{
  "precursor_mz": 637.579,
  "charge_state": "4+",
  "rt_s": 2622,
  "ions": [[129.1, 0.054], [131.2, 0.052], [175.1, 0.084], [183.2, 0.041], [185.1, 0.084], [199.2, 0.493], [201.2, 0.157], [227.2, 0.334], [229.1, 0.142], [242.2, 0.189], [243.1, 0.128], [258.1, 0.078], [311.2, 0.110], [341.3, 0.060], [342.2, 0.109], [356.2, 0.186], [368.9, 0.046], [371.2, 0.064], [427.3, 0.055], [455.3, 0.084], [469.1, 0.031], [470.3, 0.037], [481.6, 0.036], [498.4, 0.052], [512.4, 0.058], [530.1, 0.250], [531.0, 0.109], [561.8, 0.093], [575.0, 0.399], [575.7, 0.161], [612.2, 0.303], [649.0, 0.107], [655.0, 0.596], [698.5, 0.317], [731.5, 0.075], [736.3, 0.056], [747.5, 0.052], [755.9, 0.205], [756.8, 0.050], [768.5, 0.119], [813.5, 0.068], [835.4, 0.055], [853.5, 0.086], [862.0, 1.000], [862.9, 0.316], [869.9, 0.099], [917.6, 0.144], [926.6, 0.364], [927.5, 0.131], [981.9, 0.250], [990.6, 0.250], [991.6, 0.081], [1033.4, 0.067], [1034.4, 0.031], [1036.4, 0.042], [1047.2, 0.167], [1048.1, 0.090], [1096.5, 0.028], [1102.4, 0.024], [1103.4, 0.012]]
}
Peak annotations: no assignments
Peptide: no reliable match
Measured neutral mass: 2546.287 Da

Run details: Cleavage enzyme: trypsin. Instrument: Orbitrap Fusion, HCD. Fragment masses are of low resolution, good to about 0.5 m/z.